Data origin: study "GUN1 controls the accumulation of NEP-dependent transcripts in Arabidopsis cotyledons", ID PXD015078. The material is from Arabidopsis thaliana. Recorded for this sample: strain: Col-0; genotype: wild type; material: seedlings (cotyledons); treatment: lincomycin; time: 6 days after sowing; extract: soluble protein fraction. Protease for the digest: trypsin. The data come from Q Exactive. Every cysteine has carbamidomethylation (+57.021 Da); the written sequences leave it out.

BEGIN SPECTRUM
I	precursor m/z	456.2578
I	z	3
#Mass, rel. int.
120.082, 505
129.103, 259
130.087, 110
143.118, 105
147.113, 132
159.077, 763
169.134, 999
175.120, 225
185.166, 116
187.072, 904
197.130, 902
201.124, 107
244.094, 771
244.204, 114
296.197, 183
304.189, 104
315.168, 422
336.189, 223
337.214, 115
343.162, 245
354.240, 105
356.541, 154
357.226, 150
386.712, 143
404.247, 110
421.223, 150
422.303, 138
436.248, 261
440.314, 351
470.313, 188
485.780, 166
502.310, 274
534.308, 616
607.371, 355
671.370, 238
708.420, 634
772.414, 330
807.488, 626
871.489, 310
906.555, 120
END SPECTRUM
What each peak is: {"175.12": "y1+", "421.22": "y3+", "534.31": "y4+", "671.37": "y5+", "336.19": "y5++", "772.41": "y6+", "386.71": "y6++", "871.49": "y7+", "436.25": "y7++", "485.78": "y8++", "356.54": "y9+++", "187.07": "b2+", "357.23": "y3-CH4SO+", "470.31": "y4-CH4SO+", "607.37": "y5-CH4SO+", "304.19": "y5-CH4SO++", "708.42": "y6-CH4SO+", "807.49": "y7-CH4SO+", "404.25": "y7-CH4SO++", "906.56": "y8-CH4SO+", "159.08": "a2+", "296.20": "internal PVV"}
Leading candidate: DALPVVTHIVM(+15.99)R - 0.99
Modified residues: oxidation on M11
Measured neutral mass: 1365.752 Da